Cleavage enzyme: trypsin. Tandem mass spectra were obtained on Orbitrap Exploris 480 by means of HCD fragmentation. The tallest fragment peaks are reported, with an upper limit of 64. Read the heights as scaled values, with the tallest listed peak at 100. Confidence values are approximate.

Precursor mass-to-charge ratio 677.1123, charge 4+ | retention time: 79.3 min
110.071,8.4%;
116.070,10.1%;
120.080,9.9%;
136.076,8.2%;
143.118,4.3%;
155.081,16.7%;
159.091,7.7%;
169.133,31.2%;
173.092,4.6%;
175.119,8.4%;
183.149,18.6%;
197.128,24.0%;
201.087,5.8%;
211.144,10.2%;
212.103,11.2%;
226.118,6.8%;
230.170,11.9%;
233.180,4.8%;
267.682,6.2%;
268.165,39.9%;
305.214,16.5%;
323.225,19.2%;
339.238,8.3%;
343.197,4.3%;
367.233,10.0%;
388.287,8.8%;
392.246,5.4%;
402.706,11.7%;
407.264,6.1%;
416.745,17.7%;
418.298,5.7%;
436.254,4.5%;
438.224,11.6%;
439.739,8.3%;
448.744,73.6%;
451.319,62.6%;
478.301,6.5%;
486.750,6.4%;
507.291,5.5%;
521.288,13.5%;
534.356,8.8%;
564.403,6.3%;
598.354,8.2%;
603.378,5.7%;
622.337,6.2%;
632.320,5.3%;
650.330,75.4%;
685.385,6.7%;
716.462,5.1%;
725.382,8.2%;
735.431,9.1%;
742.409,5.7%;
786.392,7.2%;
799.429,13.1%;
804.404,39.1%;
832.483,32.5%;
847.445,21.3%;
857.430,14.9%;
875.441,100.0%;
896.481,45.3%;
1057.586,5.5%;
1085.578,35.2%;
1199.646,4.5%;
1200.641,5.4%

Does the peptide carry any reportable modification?
Yes (a TMTpro tag on the N-terminus, oxidation on M21 and a TMTpro tag on K22).

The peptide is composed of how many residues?
A total of 22 residues.

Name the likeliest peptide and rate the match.
[TMTpro]-SEEPGAPLPVAVGTAEPGGSM[Oxidation]K[TMTpro], 0.99

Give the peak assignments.
y1: 451.319
y2: 598.354
y3: 685.385
y3^2: 343.197
y4: 742.409
y5: 799.429
y6: 896.481
y6^2: 448.744
b1: 392.246
b2: 521.288
b3: 650.330
b5: 804.404
b6: 875.441
b8: 1085.578
y2-64: 534.356
y4-17: 725.382
y5-64: 735.431
y6-64: 832.483
y6-64^2: 416.745
y6-18^2: 439.739
b3-18: 632.320
b5-18: 786.392
b6-18: 857.430
a3: 622.337
a6: 847.445
a8: 1057.586
internal PG: 155.081
internal PV-28: 169.133
internal TA: 173.092
internal PL-28: 183.149
internal PV: 197.128
internal AE: 201.087
internal PL: 211.144
internal PGG: 212.103
internal PGA: 226.118
internal PVA: 268.165
internal PVAV: 367.233
internal PLPV: 407.264
internal PGAPL: 436.254
internal PLPVA: 478.301
whole tag: 305.214

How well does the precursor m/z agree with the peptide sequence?
With a calculated m/z of 677.1132, the error comes to -1.4 ppm.

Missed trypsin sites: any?
None were missed.

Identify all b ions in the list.
b1, b2, b3, b5, b6 and b8.